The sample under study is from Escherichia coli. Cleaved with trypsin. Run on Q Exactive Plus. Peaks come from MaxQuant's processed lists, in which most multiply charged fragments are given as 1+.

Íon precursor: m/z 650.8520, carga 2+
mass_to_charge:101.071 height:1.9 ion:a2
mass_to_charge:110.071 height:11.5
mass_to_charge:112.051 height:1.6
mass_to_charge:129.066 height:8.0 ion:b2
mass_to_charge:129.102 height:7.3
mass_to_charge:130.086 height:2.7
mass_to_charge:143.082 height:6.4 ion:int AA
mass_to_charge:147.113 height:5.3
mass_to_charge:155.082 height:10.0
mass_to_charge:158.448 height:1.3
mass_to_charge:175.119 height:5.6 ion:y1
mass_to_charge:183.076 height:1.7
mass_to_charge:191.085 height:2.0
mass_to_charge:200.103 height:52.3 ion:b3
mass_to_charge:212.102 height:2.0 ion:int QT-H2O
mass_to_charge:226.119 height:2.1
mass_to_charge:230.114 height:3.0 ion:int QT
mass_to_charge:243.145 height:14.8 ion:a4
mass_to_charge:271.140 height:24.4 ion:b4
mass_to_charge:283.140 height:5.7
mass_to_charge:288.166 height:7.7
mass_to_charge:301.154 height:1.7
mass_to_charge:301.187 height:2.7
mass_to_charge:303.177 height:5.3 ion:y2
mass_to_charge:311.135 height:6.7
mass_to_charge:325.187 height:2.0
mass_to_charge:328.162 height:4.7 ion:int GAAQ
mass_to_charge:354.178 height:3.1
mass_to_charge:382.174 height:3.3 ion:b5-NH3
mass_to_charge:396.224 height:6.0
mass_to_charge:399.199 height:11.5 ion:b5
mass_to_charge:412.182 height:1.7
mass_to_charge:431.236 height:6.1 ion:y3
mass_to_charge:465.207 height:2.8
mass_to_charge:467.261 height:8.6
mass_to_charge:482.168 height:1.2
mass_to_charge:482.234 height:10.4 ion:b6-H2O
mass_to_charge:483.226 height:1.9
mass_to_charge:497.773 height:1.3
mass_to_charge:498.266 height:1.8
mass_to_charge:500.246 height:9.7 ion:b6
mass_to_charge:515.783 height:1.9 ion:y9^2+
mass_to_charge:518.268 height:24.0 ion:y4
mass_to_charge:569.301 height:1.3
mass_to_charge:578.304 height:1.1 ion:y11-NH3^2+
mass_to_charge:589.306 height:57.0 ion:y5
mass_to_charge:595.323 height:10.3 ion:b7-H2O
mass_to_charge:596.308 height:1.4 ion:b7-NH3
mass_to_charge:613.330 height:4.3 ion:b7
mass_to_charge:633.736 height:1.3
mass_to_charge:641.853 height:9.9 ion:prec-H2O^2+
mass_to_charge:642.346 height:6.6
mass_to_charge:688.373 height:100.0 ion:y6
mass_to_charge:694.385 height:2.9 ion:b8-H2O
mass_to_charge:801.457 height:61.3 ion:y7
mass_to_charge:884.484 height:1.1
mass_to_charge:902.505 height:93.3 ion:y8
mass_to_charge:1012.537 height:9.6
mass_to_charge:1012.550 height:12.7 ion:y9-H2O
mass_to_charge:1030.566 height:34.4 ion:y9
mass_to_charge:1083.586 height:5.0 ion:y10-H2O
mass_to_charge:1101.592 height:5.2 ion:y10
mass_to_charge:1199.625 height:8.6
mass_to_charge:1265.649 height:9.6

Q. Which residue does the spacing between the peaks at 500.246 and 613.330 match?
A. The distance between the peaks is 113.084, which fits the residue mass of leucine or isoleucine (L/I), 113.084.

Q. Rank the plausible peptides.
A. AGAAQTIVASQQR (secure)

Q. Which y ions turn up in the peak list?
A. y1, y2, y3, y4, y5, y6, y7, y8, y9 and y10.

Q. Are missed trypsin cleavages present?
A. No, none.

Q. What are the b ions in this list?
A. b2, b3, b4, b5, b6 and b7.

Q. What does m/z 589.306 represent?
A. The signal at m/z 589.306 is annotated y5: the last 5 residues (ASQQR), charge 1+.